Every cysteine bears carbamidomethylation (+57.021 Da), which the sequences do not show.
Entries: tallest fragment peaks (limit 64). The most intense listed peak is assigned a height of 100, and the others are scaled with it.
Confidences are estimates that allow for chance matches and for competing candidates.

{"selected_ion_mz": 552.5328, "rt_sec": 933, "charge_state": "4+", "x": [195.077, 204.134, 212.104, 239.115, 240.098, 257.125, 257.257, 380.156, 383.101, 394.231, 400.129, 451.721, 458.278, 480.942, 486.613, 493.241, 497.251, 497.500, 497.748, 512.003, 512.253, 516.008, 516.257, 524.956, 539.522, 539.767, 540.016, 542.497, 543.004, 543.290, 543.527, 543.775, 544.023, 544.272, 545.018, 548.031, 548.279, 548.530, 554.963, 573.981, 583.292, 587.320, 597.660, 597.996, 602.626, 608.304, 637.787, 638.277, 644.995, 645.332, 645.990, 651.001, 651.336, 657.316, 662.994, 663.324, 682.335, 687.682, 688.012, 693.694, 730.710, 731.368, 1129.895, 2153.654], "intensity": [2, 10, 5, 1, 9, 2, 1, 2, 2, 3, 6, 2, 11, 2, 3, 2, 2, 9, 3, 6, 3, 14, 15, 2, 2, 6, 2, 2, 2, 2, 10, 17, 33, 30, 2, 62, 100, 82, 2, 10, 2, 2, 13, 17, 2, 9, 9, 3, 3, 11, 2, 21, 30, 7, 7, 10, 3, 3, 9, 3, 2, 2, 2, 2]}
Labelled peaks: 204.134 is y2, 239.115 is b2-18, 240.098 is b2-17, 257.125 is b2, 400.129 is b3-17, 458.278 is y8(2+), 486.613 is y12(3+), 524.956 is y13(3+), 543.290 is int. RKEE, 548.031 is parent-18(4+), 548.279 is parent-17(4+), 548.530 is parent-17(4+) iso1, 573.981 is y14(3+), 587.320 is y10(2+), 597.660 is y15(3+), 597.996 is y15(3+) iso1, 637.787 is b10-18(2+), 638.277 is b10-17(2+), 651.001 is y16(3+), 651.336 is y16(3+) iso1, 687.682 is b17(3+), 693.694 is y17(3+)
Ranking:
1. QQCAFDRKEEGRRKVDGK (99%)
Modifications: only the fixed ones
Monoisotopic mass: 2206.1025 Da
Matched intensity: 61%
Species: Homo sapiens
Order taken from the database: R7-K8, G11-D16

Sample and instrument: The sample is from Homo sapiens. Enzyme used for proteolysis: trypsin. The spectra were recorded with HCD fragmentation.